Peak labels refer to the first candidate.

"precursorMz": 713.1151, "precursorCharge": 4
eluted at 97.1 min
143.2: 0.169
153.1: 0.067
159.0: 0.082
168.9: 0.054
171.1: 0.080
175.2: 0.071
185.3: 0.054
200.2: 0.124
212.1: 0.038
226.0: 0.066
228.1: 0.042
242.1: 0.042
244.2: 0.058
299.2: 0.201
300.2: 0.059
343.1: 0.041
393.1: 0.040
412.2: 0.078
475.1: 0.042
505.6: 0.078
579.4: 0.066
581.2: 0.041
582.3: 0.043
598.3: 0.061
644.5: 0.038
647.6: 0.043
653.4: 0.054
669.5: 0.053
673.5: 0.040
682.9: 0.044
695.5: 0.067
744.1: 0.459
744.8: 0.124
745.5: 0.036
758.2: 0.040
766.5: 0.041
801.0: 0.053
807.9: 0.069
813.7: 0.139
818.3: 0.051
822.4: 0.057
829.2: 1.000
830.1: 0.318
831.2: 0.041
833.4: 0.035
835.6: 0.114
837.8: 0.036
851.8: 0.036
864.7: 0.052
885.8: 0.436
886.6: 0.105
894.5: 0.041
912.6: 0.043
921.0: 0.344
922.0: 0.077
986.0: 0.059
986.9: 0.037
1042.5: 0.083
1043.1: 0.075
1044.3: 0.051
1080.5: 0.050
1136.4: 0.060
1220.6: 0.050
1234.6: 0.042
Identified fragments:
- y1 +R, 175.2
- y3 +SM, 393.1
- y4 +W, 579.4
- y6 +QQ, 835.6
- y11^2, 744.1
- y13^2 +GL, 829.2
- y14^2 +L, 885.8
- y15^2 +A, 921.0
- y17^2 +NE, 1042.5
- y20^3 +PAW, 813.7
- b2 +AV, 171.1
- b3 +Q, 299.2
- b4 +L, 412.2
- b7 +PAW, 766.5
- b10 +NEA, 1080.5
- a2, 143.2
- immonium W, 159.0
Suggested sequence: AVQLPAWNEALGLPRPWDQQWSMR
Posterior probability: 99%
Calculated monoisotopic mass: 2848.4231 Da
Mass error: +2.9 ppm
Intensity explained: 55%
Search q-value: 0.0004
Precursor neutral mass: 2848.431 Da

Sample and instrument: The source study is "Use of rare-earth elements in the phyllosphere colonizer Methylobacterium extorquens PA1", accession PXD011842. Material from Methylorubrum extorquens PA1 was analysed. Experimental condition: strain: PA1; material: bacterial cells. The proteins had been digested by trypsin. Mass spectrometer Orbitrap Fusion, fragmentation HCD. Low-resolution MS/MS; allow 0.5 m/z on fragment masses.